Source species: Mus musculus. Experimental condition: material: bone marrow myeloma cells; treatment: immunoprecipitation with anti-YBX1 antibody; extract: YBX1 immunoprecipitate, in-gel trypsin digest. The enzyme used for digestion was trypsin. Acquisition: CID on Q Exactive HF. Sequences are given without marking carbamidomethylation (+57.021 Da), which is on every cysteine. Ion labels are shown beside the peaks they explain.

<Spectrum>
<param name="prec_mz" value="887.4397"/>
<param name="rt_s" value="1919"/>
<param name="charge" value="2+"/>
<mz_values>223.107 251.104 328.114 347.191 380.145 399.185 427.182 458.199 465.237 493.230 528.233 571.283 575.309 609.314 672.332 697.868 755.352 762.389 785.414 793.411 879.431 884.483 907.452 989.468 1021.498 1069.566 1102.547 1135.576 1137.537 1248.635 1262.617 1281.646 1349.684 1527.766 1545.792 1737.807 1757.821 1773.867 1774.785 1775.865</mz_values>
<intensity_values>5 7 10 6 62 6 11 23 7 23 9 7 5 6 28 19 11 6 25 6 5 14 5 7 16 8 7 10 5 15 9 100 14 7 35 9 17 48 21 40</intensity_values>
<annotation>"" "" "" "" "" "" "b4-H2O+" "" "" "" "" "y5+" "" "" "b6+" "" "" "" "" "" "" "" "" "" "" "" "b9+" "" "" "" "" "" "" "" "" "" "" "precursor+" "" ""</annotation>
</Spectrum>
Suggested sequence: SDELARHHRTHTGEK
Est. probability: 0.60
Observed mass: 1772.865 Da